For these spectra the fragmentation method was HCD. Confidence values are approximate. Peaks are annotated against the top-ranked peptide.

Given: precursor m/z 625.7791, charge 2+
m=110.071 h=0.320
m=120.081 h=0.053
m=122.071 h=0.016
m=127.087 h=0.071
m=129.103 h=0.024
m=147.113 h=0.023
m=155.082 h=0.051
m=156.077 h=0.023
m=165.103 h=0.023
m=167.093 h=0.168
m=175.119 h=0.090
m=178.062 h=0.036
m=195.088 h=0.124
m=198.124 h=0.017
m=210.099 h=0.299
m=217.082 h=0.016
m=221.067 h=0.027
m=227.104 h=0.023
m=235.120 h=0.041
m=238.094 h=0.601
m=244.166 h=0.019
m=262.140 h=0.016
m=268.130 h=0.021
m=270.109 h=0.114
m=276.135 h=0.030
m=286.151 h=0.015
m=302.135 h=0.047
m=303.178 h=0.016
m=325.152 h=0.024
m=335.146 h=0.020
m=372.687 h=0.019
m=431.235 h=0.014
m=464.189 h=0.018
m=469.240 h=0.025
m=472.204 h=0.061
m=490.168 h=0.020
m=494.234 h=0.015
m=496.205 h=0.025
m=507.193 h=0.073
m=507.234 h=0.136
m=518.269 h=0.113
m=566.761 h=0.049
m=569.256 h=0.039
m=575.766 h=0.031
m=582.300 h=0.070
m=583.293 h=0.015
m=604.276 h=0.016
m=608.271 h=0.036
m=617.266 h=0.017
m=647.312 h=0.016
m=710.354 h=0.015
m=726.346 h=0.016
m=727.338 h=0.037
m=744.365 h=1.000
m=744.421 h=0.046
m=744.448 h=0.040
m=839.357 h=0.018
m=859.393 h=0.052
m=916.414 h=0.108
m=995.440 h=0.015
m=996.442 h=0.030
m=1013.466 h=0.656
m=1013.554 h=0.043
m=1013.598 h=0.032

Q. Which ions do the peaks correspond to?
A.
744.365  y6
1013.466  y9
238.094  b2
110.071  immonium H
210.099  a2
507.234  y9^2+
270.109  int. PGD
518.269  y4
916.414  y8
175.119  y1
507.193  b5
127.087  int. PG-CO
859.393  y7
155.082  int. PG
566.761  y10-H2O^2+
235.120  int. HP
727.338  y6-NH3
575.766  y10^2+
996.442  y9-NH3
496.205  int. PGDPE
227.104  int. PE
335.146  b3
372.687  y6^2+
617.266  prec-NH3^2+
647.312  y5
303.178  y2
217.082  int. ES
286.151  y2-NH3
431.235  y3

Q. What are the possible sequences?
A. (+43.01)-GHPGDPESQQR - secure